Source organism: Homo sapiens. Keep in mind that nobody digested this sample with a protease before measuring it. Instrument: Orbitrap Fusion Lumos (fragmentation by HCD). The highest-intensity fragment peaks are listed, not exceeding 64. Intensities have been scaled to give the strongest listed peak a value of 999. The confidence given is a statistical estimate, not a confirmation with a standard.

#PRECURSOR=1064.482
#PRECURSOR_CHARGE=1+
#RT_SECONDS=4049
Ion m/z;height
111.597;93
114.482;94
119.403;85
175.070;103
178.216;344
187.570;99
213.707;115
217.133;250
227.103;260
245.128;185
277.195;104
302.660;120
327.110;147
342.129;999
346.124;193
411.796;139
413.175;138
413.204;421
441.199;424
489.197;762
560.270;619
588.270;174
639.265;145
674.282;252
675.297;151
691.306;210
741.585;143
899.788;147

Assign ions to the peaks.
245.128,b2
489.197,b4
588.270,b5
675.297,b6
217.133,a2
560.270,a5
342.129,internal-PED
346.124,internal-SEE
441.199,internal-PEDV

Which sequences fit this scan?
FPEDVSEEL, 0.99

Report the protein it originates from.
Radixin (RDX, P35241), residues 85 to 93.